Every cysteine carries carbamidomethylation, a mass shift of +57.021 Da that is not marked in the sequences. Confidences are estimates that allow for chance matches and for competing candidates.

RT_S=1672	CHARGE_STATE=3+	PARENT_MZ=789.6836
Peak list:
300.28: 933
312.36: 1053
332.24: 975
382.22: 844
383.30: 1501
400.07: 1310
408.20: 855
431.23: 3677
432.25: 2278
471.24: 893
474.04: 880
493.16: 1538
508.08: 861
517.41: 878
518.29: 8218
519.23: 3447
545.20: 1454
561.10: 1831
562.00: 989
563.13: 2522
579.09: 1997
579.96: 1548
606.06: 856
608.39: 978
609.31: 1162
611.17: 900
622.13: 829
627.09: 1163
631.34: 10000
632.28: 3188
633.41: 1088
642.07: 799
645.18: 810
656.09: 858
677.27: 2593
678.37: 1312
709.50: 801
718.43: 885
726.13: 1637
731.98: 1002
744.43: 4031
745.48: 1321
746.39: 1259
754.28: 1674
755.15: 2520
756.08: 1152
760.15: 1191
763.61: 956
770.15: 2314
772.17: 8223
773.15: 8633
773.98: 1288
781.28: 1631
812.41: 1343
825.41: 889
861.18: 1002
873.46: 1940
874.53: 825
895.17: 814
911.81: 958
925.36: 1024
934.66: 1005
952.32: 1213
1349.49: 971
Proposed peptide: QSNSYDM[Dioxidation]FM[Oxidation]RGEEILSGAQR - 40%
Measured neutral mass: 2366.029 Da
Peak assignments: 431.23 -> y4; 518.29 -> y5; 631.34 -> y6; 744.43 -> y7; 873.46 -> y8; 608.39 -> y11++; 812.41 -> b13++; 925.36 -> b15++; 677.27 -> b6-H2O; 519.23 -> y5 13C; 632.28 -> y6 13C; 678.37 -> b6-H2O 13C; 745.48 -> y7 13C; 874.53 -> y8 13C

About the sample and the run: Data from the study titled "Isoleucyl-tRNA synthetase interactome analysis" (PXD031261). The biological material was derived from Homo sapiens. Sample details: strain: HEK293T; material: cells; extract: anti-Flag affinity purification eluate, in-gel tryptic digest. Protein cleavage by trypsin. The measurements used Orbitrap Fusion Lumos as the mass spectrometer and CID for fragmentation. Fragments were measured at unit resolution, so match them within 0.5 m/z.